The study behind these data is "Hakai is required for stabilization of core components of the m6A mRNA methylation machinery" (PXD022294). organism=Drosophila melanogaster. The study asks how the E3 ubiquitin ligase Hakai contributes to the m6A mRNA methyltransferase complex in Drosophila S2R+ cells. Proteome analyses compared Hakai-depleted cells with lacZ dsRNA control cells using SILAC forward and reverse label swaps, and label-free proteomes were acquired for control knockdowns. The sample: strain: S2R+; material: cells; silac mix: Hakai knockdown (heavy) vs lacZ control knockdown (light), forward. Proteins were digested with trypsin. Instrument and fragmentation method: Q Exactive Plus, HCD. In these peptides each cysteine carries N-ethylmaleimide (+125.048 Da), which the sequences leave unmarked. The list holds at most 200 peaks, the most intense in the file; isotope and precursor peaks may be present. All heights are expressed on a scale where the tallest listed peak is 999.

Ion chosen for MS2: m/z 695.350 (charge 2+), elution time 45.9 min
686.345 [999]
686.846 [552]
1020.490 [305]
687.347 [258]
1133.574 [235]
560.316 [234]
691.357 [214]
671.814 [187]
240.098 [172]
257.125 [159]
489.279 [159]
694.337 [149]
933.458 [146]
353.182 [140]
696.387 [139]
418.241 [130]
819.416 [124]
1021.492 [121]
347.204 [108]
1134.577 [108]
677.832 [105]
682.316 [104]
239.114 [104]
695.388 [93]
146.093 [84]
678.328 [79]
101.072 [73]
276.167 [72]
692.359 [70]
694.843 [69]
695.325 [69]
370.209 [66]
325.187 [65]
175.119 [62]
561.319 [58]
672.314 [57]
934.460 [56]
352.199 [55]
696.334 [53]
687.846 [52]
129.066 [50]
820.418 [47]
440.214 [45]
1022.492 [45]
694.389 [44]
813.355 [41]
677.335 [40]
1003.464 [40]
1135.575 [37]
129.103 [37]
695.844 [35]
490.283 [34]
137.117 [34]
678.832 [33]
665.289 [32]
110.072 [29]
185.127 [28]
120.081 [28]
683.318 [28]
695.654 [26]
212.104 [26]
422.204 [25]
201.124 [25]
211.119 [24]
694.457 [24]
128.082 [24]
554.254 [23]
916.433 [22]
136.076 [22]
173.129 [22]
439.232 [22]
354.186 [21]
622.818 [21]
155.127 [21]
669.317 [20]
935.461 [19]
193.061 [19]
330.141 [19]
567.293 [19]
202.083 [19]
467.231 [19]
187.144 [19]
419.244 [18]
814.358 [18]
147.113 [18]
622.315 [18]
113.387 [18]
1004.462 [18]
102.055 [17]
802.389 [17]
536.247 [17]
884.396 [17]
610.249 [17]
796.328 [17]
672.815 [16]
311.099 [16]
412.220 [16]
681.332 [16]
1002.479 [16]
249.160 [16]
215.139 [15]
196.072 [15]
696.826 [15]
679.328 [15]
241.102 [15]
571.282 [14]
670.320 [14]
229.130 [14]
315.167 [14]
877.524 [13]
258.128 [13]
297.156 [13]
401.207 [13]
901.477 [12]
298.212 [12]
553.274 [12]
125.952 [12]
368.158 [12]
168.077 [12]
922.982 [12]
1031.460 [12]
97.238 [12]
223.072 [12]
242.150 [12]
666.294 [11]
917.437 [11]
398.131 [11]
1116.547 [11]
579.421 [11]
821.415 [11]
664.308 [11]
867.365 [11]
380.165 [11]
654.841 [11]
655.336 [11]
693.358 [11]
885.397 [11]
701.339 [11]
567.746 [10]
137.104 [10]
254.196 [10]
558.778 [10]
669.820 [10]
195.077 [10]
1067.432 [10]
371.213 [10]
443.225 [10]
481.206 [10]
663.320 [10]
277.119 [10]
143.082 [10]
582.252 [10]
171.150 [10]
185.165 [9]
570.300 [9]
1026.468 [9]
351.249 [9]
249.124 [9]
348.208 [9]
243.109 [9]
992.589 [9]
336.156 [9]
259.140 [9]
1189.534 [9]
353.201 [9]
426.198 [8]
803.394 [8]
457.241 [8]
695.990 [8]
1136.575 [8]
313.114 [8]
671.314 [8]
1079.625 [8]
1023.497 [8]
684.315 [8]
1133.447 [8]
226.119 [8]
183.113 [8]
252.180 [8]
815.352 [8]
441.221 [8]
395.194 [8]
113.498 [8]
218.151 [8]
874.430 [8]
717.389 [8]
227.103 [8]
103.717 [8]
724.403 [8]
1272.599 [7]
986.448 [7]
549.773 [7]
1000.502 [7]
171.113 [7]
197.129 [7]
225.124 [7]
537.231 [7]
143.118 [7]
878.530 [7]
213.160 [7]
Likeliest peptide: QQLSNQMAAAATR
Confidence in the match: very strong, 99%
Modifications: none
Chemical formula: C55H96N20O20S
Calculated monoisotopic mass: 1388.6830 Da
Backbone bonds with an ion: 11 of 12
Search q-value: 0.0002
From protein: Golgin-84 (Golgin84, Q8SZ63)
Residues: 341-353
Protein's organism: Drosophila melanogaster
Neutral mass: 1388.685 Da
Residues the ladder does not order: none
Ions assigned:
ion	m/z
a1	101.072
int AA	143.082
int LS-CO	173.129
y1	175.119
int LS-H2O	183.113
int LS	201.124
int SN	202.083
a2	229.130
b2-H2O	239.114
b2-NH3	240.098
b2-NH3 isotope	241.102
int QL	242.150
int NQ	243.109
b2	257.125
b2 isotope	258.128
y2-NH3	259.140
y2	276.167
int LSN-H2O	297.156
int LSN	315.167
int SNQ	330.141
y3	347.204
y3 isotope	348.208
b3-H2O	352.199
b3-NH3	353.182
b3-H2O isotope	353.201
b3-NH3 isotope	354.186
b3	370.209
b3 isotope	371.213
y4	418.241
y4 isotope	419.244
b4-H2O	439.232
b4-NH3	440.214
b4-NH3 isotope	441.221
int QLSN	443.225
b4	457.241
y9²⁺	467.231
y5	489.279
y5 isotope	490.283
b5-H2O	553.274
b5-NH3	554.254
y11-NH3²⁺	558.778
y6	560.316
y6 isotope	561.319
y11²⁺	567.293
b5	571.282
y12-H2O²⁺	622.315
y12-H2O²⁺ isotope	622.818
b6-H2O	681.332
b6-NH3	682.316
b6-NH3 isotope	683.318
precursor-H2O²⁺	686.345
precursor-H2O²⁺ isotope	686.846
precursor-H2O²⁺ 2nd isotope	687.347
precursor-H2O²⁺ 3rd isotope	687.846
y7	691.357
y7 isotope	692.359
y7 2nd isotope	693.358
y8-NH3	802.389
y8-NH3 isotope	803.394
b7-NH3	813.355
b7-NH3 isotope	814.358
y8	819.416
y8 isotope	820.418
y8 2nd isotope	821.415
b8-NH3	884.396
b8-NH3 isotope	885.397
y9-NH3	916.433
y9-NH3 isotope	917.437
y9	933.458
y9 isotope	934.460
y9 2nd isotope	935.461
y10-H2O	1002.479
y10-NH3	1003.464
y10-NH3 isotope	1004.462
y10	1020.490
y10 isotope	1021.492
y10 2nd isotope	1022.492
y10 3rd isotope	1023.497
b10-NH3	1026.468
y11-NH3	1116.547
y11	1133.574
y11 isotope	1134.577
y11 2nd isotope	1135.575
y11 3rd isotope	1136.575